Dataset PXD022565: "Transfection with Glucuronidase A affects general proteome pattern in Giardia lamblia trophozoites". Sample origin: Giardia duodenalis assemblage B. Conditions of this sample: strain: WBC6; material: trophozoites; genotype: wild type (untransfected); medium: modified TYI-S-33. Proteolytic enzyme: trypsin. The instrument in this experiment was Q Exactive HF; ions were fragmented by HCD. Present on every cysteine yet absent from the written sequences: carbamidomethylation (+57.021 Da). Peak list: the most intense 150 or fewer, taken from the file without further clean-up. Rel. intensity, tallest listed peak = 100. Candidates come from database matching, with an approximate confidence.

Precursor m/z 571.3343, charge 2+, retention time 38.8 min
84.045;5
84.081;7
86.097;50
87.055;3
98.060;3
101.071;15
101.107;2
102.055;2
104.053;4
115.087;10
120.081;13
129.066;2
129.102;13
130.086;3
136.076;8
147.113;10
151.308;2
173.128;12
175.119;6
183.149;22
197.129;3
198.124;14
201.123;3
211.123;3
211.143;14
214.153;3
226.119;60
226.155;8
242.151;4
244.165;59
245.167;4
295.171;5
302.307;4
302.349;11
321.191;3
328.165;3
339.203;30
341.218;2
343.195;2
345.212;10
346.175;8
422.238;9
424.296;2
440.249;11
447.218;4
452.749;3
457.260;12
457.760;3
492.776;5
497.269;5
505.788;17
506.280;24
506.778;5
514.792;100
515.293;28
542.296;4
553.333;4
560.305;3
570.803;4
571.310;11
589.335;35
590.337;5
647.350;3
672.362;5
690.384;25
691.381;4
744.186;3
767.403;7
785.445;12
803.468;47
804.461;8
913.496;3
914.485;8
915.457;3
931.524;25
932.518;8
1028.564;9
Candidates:
  IPQLTPFTPK (0.99)
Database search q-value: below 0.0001
Neutral mass: 1140.654 Da
Order not fixed by the main ion series: P6-F7
What each peak is: imm Q-NH3 84.045 | imm K-NH3 84.081 | imm L/I 86.097 | imm Q 101.071 | imm K 101.107 | imm F 120.081 | y(1)-H2O 129.102 | y(1)-NH3 130.086 | y(1) 147.113 | a(2) 183.149 | PQ-CO internal 198.124 | b(2) 211.143 | QL-CO internal 214.153 | PQ internal 226.119 | y(2)-H2O 226.155 | QL internal 242.151 | y(2) 244.165 | y(2)+i 245.167 | y(5)^2 295.171 | b(3)-H2O 321.191 | TPF-H2O internal 328.165 | b(3) 339.203 | QLT internal 343.195 | y(3) 345.212 | TPF internal 346.175 | PQLT internal 440.249 | y(8)-H2O^2 457.260 | y(8)-H2O^2+i 457.760 | y(9)-H2O^2 505.788 | y(9)-NH3^2 506.280 | y(9)-NH3^2+i 506.778 | y(9)^2 514.792 | y(9)^2+i 515.293 | b(5) 553.333 | y(5) 589.335 | y(5)+i 590.337 | y(6) 690.384 | y(6)+i 691.381 | y(7) 803.468 | y(8) 931.524